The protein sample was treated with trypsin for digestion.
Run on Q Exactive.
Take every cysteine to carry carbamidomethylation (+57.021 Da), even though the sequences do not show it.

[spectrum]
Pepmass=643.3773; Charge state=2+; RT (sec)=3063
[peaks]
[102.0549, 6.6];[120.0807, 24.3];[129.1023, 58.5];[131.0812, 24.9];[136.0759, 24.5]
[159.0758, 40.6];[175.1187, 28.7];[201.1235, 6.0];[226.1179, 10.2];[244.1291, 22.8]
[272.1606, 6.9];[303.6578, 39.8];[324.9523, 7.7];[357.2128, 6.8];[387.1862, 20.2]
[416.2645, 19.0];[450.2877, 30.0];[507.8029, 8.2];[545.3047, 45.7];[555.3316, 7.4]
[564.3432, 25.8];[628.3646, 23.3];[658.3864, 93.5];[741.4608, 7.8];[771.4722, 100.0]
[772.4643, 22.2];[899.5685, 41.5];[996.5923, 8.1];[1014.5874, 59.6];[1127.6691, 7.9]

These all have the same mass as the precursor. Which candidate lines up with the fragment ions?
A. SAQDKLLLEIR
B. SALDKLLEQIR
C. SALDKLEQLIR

B, which is SALDKLLEQIR. Matched b and y ions stand at 4 for A, 16 for B and 13 for C.

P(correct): 0.99
Fragment assignments: [(175.1187, "y1"), (416.2645, "y3"), (545.3047, "y4"), (658.3864, "y5"), (771.4722, "y6"), (899.5685, "y7"), (450.2877, "y7^2"), (1014.5874, "y8"), (507.8029, "y8^2"), (1127.6691, "y9"), (564.3432, "y9^2"), (159.0758, "b2"), (272.1606, "b3"), (387.1862, "b4"), (628.3646, "b6"), (741.4608, "b7"), (996.5923, "y8-H2O"), (555.3316, "y9-H2O^2"), (131.0812, "a2"), (244.1291, "internal DK"), (357.2128, "internal LDK"), (102.0549, "immonium E")]